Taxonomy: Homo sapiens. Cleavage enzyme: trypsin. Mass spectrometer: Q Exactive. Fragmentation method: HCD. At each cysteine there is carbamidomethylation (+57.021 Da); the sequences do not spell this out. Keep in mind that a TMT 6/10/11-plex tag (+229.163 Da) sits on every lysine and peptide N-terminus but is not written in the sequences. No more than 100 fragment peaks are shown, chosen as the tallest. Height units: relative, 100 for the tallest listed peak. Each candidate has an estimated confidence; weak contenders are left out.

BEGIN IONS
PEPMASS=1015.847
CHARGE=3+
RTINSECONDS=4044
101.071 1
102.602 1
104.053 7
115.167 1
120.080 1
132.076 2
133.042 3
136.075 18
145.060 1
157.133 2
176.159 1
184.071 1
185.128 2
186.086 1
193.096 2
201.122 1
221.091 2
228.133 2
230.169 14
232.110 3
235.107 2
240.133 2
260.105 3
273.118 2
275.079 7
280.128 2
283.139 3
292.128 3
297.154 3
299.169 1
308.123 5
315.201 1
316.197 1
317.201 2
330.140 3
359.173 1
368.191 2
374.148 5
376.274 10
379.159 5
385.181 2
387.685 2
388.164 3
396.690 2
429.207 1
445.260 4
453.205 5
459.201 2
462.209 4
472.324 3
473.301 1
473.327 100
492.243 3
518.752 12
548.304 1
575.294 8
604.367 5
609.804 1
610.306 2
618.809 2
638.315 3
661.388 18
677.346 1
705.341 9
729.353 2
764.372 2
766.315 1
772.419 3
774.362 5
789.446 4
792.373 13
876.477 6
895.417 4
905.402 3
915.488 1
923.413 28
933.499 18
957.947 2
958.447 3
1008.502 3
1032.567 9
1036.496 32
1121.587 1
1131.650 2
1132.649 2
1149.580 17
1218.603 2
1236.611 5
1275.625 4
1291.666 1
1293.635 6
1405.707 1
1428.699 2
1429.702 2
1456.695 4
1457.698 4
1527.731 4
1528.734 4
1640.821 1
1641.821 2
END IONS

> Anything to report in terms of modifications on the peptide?
No modification to report.

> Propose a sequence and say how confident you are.
SQMESMLISGYALNCVVGSQGMPK (confidence 99%)

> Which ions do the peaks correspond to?
101.071 Imm-Q; 104.053 Imm-M; 133.042 Imm-C(cam); 136.075 Imm-Y; 145.060 int SG; 157.133 int AL-CO; 185.128 int AL; 186.086 int QG; 193.096 int GY-CO; 201.122 int IS; 221.091 int GY; 228.133 int LN; 230.169 intact tag; 232.110 int QM-CO; 235.107 int YA; 260.105 int QM; 273.118 int GSQ; 275.079 int NC; 292.128 int GYA; 299.169 int ALN; 308.123 int SGY; 317.201 b1; 330.140 int GSQG; 359.173 int CVV; 374.148 int NCV; 376.274 y1; 379.159 int SGYA; 388.164 int LNC; 445.260 b2; 459.201 int ALNC; 473.327 y2; 548.304 a3; 604.367 y3; 661.388 y4; 677.346 a4; 705.341 b4; 772.419 y5-NH3; 774.362 b5-H2O; 789.446 y5; 792.373 b5; 876.477 y6; 895.417 a6; 905.402 b6-H2O; 915.488 y7-H2O; 923.413 b6; 933.499 y7; 1008.502 a7; 1032.567 y8; 1036.496 b7; 1121.587 a8; 1149.580 b8; 1218.603 b9-H2O; 1236.611 b9; 1275.625 b10-H2O; 1291.666 y10; 1293.635 b10; 1405.707 y11; 1428.699 a11; 1429.702 a11 isotope; 1456.695 b11; 1457.698 b11 isotope; 1527.731 b12; 1528.734 b12 isotope; 1640.821 b13; 1641.821 b13 isotope

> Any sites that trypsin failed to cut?
None were missed.

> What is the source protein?
T-complex protein 1 subunit alpha (TCP1, P17987), residues 204 to 227.